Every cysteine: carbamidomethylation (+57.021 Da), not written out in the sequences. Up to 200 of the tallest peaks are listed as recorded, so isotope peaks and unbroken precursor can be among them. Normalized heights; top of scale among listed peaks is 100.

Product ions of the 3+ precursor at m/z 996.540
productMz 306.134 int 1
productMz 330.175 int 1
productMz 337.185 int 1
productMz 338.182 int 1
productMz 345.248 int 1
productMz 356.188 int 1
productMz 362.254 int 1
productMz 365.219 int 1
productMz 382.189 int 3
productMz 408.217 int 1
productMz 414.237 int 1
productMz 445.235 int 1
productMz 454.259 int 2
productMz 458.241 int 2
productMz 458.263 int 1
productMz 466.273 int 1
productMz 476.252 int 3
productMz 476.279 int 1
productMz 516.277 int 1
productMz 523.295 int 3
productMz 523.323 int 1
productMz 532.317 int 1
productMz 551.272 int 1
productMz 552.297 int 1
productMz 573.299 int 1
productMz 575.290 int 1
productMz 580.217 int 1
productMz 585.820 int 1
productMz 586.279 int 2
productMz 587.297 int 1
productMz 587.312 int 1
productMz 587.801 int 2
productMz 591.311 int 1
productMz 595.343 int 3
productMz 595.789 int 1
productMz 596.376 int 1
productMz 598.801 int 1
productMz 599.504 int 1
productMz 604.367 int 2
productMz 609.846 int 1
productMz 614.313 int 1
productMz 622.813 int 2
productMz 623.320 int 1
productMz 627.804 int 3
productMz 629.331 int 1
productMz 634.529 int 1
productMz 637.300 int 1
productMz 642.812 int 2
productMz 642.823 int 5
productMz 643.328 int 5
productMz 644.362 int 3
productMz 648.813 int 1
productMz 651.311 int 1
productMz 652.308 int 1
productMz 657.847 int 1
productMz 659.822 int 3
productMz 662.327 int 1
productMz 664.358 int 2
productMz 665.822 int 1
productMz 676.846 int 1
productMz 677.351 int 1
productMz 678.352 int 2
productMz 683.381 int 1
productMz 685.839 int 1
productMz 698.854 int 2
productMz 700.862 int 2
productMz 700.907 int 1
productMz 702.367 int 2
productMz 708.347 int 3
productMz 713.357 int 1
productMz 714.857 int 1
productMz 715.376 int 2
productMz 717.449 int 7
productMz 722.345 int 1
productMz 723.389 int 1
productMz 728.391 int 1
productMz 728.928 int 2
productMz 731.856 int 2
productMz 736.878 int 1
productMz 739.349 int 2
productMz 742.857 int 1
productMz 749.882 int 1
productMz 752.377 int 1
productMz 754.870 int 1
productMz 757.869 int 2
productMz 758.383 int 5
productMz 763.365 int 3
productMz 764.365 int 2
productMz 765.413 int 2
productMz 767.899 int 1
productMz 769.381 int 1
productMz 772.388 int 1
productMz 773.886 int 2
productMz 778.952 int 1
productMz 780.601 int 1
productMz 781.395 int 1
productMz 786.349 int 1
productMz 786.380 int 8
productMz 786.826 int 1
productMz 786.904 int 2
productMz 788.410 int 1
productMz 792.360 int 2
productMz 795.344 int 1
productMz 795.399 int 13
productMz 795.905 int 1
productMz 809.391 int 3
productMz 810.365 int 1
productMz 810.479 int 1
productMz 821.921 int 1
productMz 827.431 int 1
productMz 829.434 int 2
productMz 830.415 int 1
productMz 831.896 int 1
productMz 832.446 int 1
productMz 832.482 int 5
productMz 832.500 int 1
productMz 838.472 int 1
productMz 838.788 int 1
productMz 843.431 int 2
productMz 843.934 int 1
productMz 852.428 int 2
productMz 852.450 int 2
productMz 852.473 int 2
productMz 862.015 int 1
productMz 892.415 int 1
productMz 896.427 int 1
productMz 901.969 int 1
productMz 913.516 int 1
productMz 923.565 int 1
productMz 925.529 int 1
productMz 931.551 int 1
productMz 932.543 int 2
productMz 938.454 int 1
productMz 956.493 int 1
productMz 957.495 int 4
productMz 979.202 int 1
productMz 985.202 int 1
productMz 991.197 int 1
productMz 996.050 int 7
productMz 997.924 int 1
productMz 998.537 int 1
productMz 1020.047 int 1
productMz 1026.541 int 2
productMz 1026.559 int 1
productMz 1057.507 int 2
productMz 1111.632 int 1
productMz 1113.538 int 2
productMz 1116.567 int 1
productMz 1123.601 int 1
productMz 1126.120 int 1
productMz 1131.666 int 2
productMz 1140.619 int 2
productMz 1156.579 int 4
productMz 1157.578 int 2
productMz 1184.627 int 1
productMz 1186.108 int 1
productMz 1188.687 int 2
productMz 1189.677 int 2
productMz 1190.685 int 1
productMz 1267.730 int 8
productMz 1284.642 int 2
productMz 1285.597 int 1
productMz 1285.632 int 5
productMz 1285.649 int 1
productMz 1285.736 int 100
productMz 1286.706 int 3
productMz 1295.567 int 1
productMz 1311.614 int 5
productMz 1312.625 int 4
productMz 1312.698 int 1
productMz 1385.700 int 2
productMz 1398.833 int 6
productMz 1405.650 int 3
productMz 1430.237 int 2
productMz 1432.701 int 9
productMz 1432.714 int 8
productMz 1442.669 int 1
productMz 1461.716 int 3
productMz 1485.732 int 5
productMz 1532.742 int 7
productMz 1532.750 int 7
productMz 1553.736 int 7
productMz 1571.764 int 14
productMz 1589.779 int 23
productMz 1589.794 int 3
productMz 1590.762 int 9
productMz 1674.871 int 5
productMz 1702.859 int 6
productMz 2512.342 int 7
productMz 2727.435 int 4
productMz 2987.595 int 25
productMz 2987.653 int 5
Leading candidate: FLSQPFHVAEQFTGIPGSLVDIKDTIK [confident]
Mods: none; Formula: C139H215N33O40; Monoisotopic mass: 2986.5804 Da; Intensity explained: 50%; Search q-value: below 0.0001; Protein match: ATP synthase subunit beta (atpD, A0A3M7TGU0); Order not fixed by the main ion series: F1-L2, S3-Q4, F6-V8, A9-E10, S18-L19, D24-K27
Peaks accounted for: y4 (476.279), y5 +K (604.367), y6 +I (717.449), y7 +D (832.482), y8 +V (931.551), y8^2 (466.273), y10 +SL (1131.666), y11 +G (1188.687), y12 +P (1285.736), y13 +I (1398.833), y15^2 +TG (778.952), y25 (2727.435), b4 (476.252), b5 +P (573.299), b8 +FHV (956.493), b10 +AE (1156.579), b11 +Q (1284.642), b11^2 (642.823), b13 +FT (1532.750), b14 +G (1589.779), b14^2 (795.399), b15 +I (1702.859), b23 (2512.342), y4-18 (458.263), y12-18 (1267.730), b4-18 (458.241), b6-18 (702.367), b13-18^2 (757.869), b14-18 (1571.764), b14-18^2 (786.380), b15-17^2 (843.431), a15 (1674.871), prec (2987.595), int(PFH) (382.189), int(PFHVA) (552.297), b11^2 iso1 (643.328), b14^2 iso1 (795.905), b15-17^2 iso1 (843.934), b10 iso1 (1157.578), b11 iso1 (1285.649)

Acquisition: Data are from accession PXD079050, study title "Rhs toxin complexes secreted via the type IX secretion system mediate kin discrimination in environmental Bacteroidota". The sample analysed here came from Chryseobacterium nematophagum. The sample: material: culture supernatant (secreted proteins); genotype: wild type; time: overnight culture; extract: TCA precipitation. Proteins were cut into peptides with trypsin. These spectra were measured on timsTOF HT.